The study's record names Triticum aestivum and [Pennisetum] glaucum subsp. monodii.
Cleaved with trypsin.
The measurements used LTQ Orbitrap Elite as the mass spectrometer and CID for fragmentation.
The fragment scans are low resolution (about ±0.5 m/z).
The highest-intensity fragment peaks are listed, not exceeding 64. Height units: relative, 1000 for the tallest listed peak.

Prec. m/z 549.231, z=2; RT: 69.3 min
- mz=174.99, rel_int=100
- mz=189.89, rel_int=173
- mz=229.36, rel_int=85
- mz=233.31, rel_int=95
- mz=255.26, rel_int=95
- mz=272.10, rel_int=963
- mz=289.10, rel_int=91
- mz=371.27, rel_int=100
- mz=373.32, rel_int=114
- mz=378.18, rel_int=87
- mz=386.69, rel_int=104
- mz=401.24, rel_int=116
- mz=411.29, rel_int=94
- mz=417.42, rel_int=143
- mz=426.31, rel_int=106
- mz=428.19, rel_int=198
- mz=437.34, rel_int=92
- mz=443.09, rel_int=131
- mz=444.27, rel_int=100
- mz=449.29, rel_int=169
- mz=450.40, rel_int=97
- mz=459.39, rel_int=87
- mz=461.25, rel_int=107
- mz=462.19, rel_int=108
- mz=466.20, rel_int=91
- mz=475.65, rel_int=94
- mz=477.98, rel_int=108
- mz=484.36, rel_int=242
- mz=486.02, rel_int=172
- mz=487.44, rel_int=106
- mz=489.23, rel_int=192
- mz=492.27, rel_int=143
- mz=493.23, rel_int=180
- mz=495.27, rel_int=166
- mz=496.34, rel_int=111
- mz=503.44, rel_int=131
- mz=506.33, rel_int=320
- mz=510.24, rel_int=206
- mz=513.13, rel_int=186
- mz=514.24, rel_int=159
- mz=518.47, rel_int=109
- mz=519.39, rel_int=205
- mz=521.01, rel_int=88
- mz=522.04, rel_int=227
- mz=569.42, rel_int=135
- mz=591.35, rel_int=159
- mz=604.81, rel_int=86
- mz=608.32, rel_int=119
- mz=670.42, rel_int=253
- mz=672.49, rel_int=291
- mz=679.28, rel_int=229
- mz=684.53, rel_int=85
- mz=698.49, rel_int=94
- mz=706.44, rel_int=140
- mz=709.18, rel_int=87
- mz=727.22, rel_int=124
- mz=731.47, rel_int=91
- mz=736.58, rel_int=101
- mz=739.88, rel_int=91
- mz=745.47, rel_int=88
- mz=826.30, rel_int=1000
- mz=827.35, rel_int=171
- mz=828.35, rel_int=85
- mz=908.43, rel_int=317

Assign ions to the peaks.
y1 +R: 174.99
y2 +P: 272.10
y3 +V: 371.27
y4 +G: 428.19
y5 +Y: 591.35
y6 +D: 706.44
y8 +DS: 908.43
b1 +(ac)-M(ox): 189.89
b6: 727.22
b7 +V: 826.30
b4-H2O: 489.23
b6-H2O: 709.18
b7 iso1: 827.35

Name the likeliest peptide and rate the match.
(ac)-M(ox)DSDYGVPR
Confidence in the match: firm, 99%

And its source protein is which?
Pyrophosphate--fructose 6-phosphate 1-phosphotransferase subunit alpha (LOC123145278, A0A3B6QJC3, Triticum aestivum), residues 1 to 9; number of other genes with the same peptide: 3.

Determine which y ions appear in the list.
y1, y2, y3, y4, y5, y6 and y8.

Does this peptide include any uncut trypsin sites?
Count: 0.

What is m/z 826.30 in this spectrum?
Peak m/z 826.30 -> b7: the first 7 residues (MDSDYGV), charge 1+.